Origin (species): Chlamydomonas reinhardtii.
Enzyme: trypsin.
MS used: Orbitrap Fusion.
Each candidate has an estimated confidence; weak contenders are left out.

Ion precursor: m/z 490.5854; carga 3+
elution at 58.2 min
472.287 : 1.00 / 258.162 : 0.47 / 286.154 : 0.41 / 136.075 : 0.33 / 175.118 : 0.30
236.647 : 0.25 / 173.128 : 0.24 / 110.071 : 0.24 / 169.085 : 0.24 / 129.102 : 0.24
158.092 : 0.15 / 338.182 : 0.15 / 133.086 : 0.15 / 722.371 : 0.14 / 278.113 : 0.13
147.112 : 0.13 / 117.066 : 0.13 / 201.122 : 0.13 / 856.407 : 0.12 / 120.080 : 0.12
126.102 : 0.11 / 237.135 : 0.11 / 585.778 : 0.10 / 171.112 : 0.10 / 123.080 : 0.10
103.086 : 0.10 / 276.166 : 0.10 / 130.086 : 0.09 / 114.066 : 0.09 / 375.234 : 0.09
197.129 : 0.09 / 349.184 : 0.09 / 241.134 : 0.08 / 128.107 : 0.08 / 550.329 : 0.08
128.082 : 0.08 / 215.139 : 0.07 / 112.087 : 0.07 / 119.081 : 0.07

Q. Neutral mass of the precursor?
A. Taking the proton mass 1.00728 off the m/z and then multiplying by 3 gives 1468.734 Da.

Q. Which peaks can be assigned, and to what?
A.
y1 175.118
y2 276.166
y3 375.234
y4 472.287
y4²⁺ 236.647
y10²⁺ 585.778
b2 201.122
b5 550.329
b7 722.371
y1-NH3 158.092
y8-CH4SO 856.407
a2 173.128
internal-LG 171.112
internal-PV 197.129
internal-VH 237.135
internal-TVH 338.182
imm. H 110.071
imm. R-NH3 112.087

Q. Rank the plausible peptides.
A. VTVHLGDM(ox)EPVTR (prob. 0.99)

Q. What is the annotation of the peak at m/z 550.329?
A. m/z 550.329 = b5; the first 5 residues (VTVHL), charge 1+.

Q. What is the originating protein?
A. Uncharacterized protein (CHLRE_16g670617v5, A8JBE3), residues 210 to 222.

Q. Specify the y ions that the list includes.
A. y1, y2, y3, y4 and y10.